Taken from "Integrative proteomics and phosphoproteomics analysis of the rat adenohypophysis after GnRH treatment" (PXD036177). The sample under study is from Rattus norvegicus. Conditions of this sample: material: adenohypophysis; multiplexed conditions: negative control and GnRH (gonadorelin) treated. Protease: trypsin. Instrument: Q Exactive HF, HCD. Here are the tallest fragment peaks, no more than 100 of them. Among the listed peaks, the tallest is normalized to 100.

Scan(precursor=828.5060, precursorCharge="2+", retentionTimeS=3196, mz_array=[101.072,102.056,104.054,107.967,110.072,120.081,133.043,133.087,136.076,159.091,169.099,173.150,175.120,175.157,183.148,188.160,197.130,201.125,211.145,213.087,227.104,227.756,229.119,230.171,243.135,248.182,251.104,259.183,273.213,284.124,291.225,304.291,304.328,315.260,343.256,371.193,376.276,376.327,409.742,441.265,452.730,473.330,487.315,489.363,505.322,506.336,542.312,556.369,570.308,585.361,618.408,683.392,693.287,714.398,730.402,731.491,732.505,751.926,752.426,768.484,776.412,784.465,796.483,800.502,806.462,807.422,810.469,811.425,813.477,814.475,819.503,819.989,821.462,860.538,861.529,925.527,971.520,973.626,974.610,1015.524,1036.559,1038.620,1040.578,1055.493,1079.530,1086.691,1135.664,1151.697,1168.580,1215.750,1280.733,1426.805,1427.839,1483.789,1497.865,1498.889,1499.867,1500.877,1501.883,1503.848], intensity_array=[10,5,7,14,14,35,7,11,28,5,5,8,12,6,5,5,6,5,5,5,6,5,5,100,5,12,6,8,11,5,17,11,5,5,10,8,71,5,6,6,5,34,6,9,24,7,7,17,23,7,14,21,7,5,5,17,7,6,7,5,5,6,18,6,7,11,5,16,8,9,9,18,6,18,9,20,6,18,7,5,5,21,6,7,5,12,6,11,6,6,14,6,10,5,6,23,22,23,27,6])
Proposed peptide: [TMT6plex]-PNELIELLEK[TMT6plex]
Probability correct: 99%
Modifications: a TMT 6/10/11-plex tag on the N-terminus and a TMT 6/10/11-plex tag on K10 | Cleavages seen: 8 of 9 | Species: Rattus norvegicus | Precursor neutral mass: 1654.997 Da
Fragment matches:
immonium E 102.056
cleaved tag 230.171
y1 376.276
b2 441.265
y6^2 487.315
y2 505.322
a3 542.312
b3 570.308
y3 618.408
b4 683.392
y4 731.491
a5 768.484
b5 796.483
precursor-18^2 819.503
precursor-17^2 819.989
y5 860.538
b6 925.527
y6 973.626
b7 1038.620
y7 1086.691
b8 1151.697
y8 1215.750
b9 1280.733